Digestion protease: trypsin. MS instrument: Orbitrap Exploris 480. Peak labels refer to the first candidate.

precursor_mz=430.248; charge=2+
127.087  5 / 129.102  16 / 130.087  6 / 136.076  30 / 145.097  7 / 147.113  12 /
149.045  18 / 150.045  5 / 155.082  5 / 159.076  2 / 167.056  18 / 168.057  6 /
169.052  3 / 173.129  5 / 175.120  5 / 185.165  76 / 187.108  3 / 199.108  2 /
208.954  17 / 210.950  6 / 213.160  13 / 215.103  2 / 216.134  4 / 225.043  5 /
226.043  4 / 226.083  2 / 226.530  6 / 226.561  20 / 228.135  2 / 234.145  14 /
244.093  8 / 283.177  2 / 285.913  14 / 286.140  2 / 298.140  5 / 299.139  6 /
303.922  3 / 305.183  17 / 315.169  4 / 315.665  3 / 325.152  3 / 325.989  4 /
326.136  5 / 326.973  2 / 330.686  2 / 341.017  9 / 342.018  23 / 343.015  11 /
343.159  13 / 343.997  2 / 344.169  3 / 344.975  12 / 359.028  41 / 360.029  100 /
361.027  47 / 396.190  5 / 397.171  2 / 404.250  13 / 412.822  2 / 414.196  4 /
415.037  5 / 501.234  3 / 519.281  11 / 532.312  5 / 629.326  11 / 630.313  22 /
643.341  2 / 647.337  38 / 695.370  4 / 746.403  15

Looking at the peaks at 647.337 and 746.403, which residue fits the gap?
The distance between the peaks is 99.066, which fits the residue mass of valine (V), 99.068.

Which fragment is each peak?
147.11 [y1] | 234.15 [y2] | 305.18 [y3] | 404.25 [y4] | 519.28 [y5] | 647.34 [y6] | 746.40 [y7] | 213.16 [b2] | 129.10 [y1-18] | 130.09 [y1-17] | 216.13 [y2-18] | 629.33 [y6-18] | 630.31 [y6-17] | 315.17 [y6-18^2+] | 695.37 [b7-18] | 185.17 [a2] | 286.14 [DVA internal] | 343.16 [VQD internal] | 414.20 [QDVA internal]

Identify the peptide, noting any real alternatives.
LVQDVASK [almost certain]